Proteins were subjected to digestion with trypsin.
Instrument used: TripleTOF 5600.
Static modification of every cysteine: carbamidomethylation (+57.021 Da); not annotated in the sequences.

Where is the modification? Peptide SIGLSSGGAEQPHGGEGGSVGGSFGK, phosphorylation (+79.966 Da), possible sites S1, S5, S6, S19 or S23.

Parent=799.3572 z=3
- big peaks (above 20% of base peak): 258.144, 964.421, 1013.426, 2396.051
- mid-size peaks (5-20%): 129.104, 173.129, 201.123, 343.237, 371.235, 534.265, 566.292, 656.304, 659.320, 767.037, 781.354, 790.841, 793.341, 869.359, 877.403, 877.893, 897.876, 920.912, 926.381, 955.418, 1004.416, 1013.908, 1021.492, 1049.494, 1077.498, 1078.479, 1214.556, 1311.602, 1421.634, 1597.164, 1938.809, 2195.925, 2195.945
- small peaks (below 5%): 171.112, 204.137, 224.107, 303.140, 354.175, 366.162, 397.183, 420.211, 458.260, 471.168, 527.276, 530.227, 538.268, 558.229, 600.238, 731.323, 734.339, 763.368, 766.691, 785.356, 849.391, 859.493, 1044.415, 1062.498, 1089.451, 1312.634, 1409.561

y7 2+ at 366.162 and y7 at 731.323 can be explained by S23 but not by S19. The observation of y18 2+ at 869.359, y19 2+ at 897.876 and y20 2+ at 926.381 is consistent with S23 and inconsistent with S6. The modification must be on S23, not on S5, to fit y19 2+ at 897.876, y20 2+ at 926.381 and y21 at 1938.809. The site is S23: SIGLSSGGAEQPHGGEGGSVGGS(+79.97)FGK.

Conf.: fairly high
Could also be: SIGLSSGGAEQPHGGEGGS(+79.97)VGGSFGK, very low
Fragment assignments for the leading candidate:
2396.05 → parent
1013.43 → y22 2+
258.14 → b3
964.42 → y22-H3PO4 2+
1311.60 → y15-H3PO4
343.24 → a4
173.13 → a2
201.12 → b2
920.91 → y21-H3PO4 2+
926.38 → y20 2+
1049.49 → y24-H3PO4 2+
1938.81 → y21
793.34 → parent-H2O 3+
1214.56 → y14-H3PO4
1077.50 → y13-H3PO4
897.88 → y19 2+
534.27 → y6-H3PO4
877.40 → y20-H3PO4 2+
371.24 → b4
656.30 → y15-H3PO4 2+
781.35 → b18-NH3 2+
129.10 → y1-H2O
869.36 → y18 2+
1004.42 → y22-H2O 2+
2195.95 → y24
659.32 → b15-H2O 2+
1409.56 → y15
766.69 → parent-H3PO4 3+
171.11 → int(IG)
366.16 → y7 2+
527.28 → b6-H2O
458.26 → b5
731.32 → y7
1044.42 → y11-NH3
1089.45 → y24-H2O 2+
204.14 → y2